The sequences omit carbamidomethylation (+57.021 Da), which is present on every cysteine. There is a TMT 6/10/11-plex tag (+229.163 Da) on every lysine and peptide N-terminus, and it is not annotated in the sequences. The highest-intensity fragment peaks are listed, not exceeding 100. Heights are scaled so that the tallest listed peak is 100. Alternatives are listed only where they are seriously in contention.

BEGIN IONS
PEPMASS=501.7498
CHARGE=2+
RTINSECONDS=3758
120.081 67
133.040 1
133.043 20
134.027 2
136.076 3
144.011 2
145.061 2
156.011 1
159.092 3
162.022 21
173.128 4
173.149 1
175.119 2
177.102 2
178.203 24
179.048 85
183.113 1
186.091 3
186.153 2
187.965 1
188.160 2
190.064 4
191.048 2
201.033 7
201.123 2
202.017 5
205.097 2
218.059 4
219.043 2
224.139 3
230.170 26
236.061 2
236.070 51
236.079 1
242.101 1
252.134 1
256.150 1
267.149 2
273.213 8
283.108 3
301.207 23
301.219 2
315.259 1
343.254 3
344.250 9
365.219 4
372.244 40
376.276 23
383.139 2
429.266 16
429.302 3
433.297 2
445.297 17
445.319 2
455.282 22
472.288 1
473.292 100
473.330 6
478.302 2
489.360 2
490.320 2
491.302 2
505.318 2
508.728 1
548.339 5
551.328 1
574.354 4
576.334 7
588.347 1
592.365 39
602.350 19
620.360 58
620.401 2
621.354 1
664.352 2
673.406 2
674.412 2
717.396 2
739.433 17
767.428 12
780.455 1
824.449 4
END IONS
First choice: AATFFGC (prob. 0.98)
Theoretical neutral mass: 1001.4843 Da; Mass error: +0.7 ppm; Bonds covered: 6 of 6; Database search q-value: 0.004; Precursor neutral mass: 1001.485 Da
Assigned peaks:
b3	473.292
y1	179.048
imm(F)	120.081
b4	620.360
y2	236.070
b2	372.244
a4	592.365
intact tag	230.170
b1	301.207
b3-H2O	455.282
imm(C(cam))	133.043
b4-H2O	602.350
a5	739.433
a3	445.297
b5	767.428
a2	344.250
a1	273.213
b6	824.449
y2-H2O	218.059
int FG-CO	177.102
int FG	205.097
y3	383.139

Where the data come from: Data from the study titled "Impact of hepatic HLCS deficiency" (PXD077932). Organism: Mus musculus. Recorded for this sample: run type: fraction series; material: liver; genotype: Hlcs floxed; time: 24 h fasted; tmt mix: eGFP-injected control and iCre-injected Hlcs liver knockout; fraction: 8. Protease: trypsin. Instrument: Orbitrap Fusion Lumos (fragmentation by HCD).